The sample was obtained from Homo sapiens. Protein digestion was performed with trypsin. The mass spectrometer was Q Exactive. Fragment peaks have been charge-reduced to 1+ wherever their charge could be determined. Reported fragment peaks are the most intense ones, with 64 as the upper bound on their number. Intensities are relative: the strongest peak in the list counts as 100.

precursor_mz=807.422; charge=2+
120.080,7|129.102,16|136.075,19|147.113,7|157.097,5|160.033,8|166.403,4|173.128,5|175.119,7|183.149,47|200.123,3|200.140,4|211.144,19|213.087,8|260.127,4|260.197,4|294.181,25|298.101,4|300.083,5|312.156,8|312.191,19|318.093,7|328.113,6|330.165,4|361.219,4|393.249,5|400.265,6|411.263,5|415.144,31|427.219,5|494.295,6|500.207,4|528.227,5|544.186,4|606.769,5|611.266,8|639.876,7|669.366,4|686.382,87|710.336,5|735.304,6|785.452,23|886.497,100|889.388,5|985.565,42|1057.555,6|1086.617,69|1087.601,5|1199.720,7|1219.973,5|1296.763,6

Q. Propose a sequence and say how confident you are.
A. DSDPITVTVPVEVSR
Posterior probability: 99%

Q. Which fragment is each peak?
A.
175.119	y1+
361.219	y3+
686.382	y6+
785.452	y7+
886.497	y8+
985.565	y9+
1086.617	y10+
1296.763	y12+
318.093	b3+
415.144	b4+
528.227	b5+
639.876	y12-H2O++
300.083	b3-H2O+
611.266	b6-H2O+
710.336	b7-H2O+
183.149	int PI-CO
211.144	int PI
213.087	int DP
294.181	int PIT-H2O
312.191	int PIT
411.263	int PITV
427.219	int DPIT

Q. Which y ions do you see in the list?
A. y1, y3, y6, y7, y8, y9, y10 and y12.

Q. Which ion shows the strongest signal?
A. m/z 886.497 is labelled y8+, which refers to the last 8 residues (TVPVEVSR), charge 1+.